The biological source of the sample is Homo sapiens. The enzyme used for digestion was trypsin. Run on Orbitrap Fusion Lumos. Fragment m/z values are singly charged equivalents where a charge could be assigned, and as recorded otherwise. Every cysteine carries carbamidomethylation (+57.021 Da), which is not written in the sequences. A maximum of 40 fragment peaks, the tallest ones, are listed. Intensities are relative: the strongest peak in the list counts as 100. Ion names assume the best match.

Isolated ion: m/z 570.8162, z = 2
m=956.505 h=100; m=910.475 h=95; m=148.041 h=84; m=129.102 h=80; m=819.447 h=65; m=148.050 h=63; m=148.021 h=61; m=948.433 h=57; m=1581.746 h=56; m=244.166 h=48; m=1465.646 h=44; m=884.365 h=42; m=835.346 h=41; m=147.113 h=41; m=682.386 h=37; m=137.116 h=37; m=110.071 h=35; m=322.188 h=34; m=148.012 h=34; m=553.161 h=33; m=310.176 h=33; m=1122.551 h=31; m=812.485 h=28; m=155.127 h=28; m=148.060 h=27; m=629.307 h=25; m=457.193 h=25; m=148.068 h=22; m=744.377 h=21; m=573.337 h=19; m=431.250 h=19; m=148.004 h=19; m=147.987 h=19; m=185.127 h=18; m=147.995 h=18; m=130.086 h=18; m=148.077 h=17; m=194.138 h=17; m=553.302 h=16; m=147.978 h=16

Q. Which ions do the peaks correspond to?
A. y1 at 155.127, y6 at 682.386, y7 at 819.447, y8 at 956.505, b2 at 185.127, b3 at 322.188, b7 at 744.377, y1-H2O at 137.116, immonium H at 110.071

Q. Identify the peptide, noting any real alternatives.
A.
1. ALHHGIDLEK[Label:13C(6)15N(2)] [0.99]